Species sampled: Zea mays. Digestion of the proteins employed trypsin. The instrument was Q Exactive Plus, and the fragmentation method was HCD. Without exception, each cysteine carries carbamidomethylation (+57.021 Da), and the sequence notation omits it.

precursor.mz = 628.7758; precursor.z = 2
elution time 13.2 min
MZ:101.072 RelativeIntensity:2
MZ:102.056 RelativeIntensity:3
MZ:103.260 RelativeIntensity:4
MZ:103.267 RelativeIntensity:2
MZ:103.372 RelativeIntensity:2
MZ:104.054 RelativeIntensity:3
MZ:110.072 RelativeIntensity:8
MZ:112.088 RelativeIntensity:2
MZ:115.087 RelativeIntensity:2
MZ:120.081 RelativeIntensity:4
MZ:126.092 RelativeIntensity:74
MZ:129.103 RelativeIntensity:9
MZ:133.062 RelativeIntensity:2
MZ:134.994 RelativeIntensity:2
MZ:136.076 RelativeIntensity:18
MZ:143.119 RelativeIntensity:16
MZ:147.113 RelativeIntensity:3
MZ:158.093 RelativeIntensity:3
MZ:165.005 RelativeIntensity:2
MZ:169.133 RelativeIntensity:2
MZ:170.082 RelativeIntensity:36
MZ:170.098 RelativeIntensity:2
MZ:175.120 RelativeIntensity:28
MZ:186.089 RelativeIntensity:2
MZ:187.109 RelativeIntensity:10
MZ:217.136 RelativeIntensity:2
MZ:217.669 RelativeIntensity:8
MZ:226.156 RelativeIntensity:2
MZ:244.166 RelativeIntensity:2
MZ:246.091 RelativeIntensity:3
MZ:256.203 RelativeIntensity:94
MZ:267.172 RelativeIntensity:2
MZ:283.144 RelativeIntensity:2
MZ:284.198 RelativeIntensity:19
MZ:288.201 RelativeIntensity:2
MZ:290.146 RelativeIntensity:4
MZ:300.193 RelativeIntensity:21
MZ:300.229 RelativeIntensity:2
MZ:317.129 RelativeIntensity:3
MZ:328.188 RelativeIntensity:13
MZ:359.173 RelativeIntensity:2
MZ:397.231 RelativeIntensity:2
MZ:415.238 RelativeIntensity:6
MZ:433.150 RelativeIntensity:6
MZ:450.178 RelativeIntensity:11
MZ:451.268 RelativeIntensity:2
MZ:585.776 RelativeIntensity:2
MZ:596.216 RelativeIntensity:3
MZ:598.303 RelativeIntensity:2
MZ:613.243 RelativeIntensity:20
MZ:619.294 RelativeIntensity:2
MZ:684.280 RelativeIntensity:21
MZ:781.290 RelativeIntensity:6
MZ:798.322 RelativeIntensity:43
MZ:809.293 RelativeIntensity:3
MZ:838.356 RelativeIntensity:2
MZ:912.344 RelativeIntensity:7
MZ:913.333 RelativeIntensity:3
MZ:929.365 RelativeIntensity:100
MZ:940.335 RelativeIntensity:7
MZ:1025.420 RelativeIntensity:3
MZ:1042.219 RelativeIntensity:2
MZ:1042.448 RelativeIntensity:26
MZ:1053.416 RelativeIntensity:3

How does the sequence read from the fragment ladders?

Precursor at m/z 628.7758 and 2+, hence neutral mass 1255.537 Da.

Reading from the C-terminal end, the y series starts at water plus a proton (19.018):
y1 175.120: +156.102 = R
y2 290.146: +115.026 = D
y3 450.178: +160.032 = C(+57.02)
y4 613.243: +163.065 = Y
y5 684.280: +71.037 = A
y6 798.322: +114.042 = N
y7 929.365: +131.043 = M
y8 1042.448: +113.083 = L/I
The last y ion falls 214.10 short of MH+, which corresponds to a gap, perhaps D + V

Reading, N- to C-terminus: {214.10}LMNAYCDR (unresolved stretches are given as masses). Mass does not tell L from I, so L stands for either.

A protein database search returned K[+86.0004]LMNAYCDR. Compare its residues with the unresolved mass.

- K[+86.0004]: calculated 214.095, observed 214.10
Total: 1255.533 Da calculated, 1255.537 Da from the precursor.

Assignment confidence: 0.99
Explained peaks:
104.054: imm M
112.088: imm R-NH3
136.076: imm Y
158.093: y1-NH3
175.120: y1
186.089: NA internal
187.109: a1
246.091: MN internal
290.146: y2
300.193: a2
317.129: MNA internal
328.188: b2
359.173: LMN internal
433.150: y3-NH3
450.178: y3
596.216: y4-NH3
613.243: y4
684.280: y5
781.290: y6-NH3
798.322: y6
912.344: y7-NH3
913.333: y7-NH3+i
929.365: y7
1025.420: y8-NH3
1042.448: y8